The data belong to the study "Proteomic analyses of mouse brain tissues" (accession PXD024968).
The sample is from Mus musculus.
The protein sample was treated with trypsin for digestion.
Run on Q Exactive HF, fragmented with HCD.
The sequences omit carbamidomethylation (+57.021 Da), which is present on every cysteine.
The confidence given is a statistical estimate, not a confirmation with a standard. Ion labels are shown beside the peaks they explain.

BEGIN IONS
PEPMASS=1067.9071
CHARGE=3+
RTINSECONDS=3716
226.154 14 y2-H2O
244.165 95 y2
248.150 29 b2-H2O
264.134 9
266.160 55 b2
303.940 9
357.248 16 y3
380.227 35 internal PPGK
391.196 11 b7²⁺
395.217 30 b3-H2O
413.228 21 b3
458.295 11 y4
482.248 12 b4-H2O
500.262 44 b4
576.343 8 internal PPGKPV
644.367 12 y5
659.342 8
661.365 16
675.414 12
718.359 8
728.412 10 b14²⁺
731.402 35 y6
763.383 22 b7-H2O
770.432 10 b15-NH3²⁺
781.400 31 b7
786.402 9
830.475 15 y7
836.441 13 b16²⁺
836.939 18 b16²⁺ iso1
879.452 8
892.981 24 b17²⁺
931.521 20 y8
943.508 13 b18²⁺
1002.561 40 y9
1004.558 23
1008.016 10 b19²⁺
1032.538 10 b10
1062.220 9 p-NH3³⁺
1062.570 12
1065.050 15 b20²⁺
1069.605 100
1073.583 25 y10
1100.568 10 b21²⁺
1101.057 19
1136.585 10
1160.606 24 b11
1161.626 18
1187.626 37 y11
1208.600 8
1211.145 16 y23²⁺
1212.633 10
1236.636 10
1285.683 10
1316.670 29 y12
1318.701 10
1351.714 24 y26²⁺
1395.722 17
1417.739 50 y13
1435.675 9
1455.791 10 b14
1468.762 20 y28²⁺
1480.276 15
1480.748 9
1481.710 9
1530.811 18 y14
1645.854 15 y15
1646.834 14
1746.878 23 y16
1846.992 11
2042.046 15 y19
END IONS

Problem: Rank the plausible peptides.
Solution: HKFSPPSPPGKPVVTDITENAATVSWTLPK, probability 99%